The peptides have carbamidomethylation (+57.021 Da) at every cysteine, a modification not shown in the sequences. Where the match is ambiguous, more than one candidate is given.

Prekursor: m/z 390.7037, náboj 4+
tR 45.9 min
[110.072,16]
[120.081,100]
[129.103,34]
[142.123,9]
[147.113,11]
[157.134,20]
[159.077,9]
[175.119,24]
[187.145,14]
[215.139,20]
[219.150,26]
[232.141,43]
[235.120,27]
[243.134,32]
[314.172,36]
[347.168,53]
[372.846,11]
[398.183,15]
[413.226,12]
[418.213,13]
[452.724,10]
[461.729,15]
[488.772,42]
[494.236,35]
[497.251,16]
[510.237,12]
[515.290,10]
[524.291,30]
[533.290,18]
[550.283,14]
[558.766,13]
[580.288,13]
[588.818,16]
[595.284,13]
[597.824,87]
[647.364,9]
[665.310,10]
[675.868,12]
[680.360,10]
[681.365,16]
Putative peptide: LEAIPNSGLDHTHR (secure)
PTMs: none | Chemical formula: C66H106N22O22 | Error: +0.3 ppm | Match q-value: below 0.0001 | From protein: Choline transporter-like protein 1 (Slc44a1, Q6X893) | Organism: Mus musculus | Order taken from the database: L1-E2, I4-N6, G8-L9, T12-H13
Interpreted peaks:
175.119 → y1
413.226 → y3
550.283 → y4
665.310 → y5
418.213 → y7^2+
461.729 → y8^2+
243.134 → b2
314.172 → b3
452.724 → y8-18^2+
510.237 → y9-17^2+
558.766 → y10-17^2+
215.139 → a2
110.072 → Imm-H

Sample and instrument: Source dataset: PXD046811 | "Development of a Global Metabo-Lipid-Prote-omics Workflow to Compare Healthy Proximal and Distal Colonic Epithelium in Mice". Taxonomy: Mus musculus. Conditions of this sample: genotype: wild type; health: healthy. Proteins were proteolysed with trypsin. Note that the data were acquired on Q Exactive HF-X with HCD fragmentation.